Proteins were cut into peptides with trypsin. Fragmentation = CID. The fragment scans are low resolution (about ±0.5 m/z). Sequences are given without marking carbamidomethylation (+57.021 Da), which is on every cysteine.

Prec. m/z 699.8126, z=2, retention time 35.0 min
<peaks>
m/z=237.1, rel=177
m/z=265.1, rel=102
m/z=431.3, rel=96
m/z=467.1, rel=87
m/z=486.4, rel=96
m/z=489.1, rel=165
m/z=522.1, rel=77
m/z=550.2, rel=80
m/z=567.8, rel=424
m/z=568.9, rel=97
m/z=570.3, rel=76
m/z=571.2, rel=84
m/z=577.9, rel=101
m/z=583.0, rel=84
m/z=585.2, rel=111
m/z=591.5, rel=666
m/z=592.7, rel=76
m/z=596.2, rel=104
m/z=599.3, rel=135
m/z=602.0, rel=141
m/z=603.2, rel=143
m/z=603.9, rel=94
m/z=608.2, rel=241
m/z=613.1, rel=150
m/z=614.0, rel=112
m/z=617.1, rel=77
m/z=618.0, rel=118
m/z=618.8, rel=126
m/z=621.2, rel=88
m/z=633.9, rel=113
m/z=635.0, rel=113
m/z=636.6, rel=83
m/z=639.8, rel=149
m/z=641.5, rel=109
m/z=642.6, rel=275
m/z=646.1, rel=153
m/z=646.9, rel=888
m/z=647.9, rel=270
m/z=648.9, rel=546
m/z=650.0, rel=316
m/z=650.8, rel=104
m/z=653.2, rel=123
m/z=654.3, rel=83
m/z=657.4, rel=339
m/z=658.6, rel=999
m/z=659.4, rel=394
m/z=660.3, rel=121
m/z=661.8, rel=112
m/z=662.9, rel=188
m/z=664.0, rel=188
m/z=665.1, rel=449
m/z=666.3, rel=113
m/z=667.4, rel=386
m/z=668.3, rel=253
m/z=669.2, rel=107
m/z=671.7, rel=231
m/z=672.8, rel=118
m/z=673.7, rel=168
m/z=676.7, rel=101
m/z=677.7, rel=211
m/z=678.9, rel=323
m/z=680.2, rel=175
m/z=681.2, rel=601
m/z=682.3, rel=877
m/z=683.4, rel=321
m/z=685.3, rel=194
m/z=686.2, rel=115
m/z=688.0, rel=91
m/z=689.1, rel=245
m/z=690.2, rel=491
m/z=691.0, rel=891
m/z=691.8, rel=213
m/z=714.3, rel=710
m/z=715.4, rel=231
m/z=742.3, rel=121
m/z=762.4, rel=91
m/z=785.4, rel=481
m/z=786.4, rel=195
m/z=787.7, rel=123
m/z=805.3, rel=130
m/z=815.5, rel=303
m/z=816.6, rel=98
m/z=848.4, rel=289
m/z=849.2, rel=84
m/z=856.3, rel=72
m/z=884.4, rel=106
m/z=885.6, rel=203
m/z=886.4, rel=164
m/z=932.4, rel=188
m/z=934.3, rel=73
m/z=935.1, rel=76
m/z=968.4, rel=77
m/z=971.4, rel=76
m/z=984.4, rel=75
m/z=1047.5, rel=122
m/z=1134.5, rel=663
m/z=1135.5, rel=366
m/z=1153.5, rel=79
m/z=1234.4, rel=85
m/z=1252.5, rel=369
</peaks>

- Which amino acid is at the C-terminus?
  Lysine, symbol K.

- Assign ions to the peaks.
  * 431.3 = y4
* 657.4 = y6 +PE
* 714.3 = y7 +G
* 785.4 = y8 +A
* 932.4 = y9 +M(ox)
* 1047.5 = y10 +D
* 1134.5 = y11 +S
* 567.8 = y11++
* 265.1 = b2 +TY
* 467.1 = b4 +SD
* 685.3 = b6 +M(ox)A
* 742.3 = b7 +G
* 968.4 = b9 +PE
* 1153.5 = b11 +NA
* 1252.5 = b12 +V
* 596.2 = b5-H2O
* 237.1 = a2
* 691.0 = parent-H2O++
* 715.4 = y7 iso1
* 786.4 = y8 iso1
* 1135.5 = y11 iso1

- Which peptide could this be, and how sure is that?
  TYSDM(ox)AGPENAVK
Estimated confidence: 0.99

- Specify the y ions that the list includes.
  y4, y6, y7, y8, y9, y10 and y11.

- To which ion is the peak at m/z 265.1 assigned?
  The m/z 265.1 peak is b2, meaning the first 2 residues (TY), charge 1+.

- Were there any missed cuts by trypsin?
  None present.